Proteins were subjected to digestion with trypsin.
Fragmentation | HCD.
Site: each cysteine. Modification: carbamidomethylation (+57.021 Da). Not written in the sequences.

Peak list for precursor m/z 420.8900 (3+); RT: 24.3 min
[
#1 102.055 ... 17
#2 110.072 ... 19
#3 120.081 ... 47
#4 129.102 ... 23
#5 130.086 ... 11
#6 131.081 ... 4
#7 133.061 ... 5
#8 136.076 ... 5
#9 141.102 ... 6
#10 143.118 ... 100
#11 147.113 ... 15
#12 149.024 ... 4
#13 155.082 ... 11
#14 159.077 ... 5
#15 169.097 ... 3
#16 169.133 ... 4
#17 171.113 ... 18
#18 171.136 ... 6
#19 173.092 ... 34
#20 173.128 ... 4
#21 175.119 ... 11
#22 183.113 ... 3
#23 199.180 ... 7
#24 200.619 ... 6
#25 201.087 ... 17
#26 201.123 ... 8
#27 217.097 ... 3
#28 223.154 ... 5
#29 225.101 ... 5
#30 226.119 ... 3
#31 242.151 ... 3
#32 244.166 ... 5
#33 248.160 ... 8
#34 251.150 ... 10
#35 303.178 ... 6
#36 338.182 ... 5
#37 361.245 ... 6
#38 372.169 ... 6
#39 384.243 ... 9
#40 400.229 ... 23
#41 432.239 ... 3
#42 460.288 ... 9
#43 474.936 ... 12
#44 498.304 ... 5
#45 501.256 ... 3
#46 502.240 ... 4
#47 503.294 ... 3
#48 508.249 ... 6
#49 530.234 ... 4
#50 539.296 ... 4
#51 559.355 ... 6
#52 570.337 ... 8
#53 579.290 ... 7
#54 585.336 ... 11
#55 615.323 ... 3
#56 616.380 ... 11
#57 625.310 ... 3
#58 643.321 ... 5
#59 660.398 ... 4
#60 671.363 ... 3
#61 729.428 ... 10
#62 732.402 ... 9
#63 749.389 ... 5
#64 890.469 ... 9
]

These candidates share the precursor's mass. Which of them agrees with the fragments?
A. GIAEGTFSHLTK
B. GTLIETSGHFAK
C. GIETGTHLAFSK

A - GIAEGTFSHLTK. Matches (b and y ions) = 9 for A, 4 for B and 2 for C.

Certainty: near certain, 99%
Assigned peaks: 102.055 = imm. E | 110.072 = imm. H | 120.081 = imm. F | 129.102 = y1-H2O | 130.086 = y1-NH3 | 131.081 = internal GT-CO | 143.118 = a2 | 147.113 = y1 | 159.077 = internal GT | 171.113 = b2 | 173.092 = internal AE-CO | 201.087 = internal AE | 223.154 = internal HL-CO | 242.151 = b3 | 248.160 = y2 | 251.150 = internal HL | 338.182 = internal SHL | 361.245 = y3 | 372.169 = internal FSH | 498.304 = y4 | 501.256 = y9-H2O++ | 585.336 = y5 | 732.402 = y6 | 890.469 = y8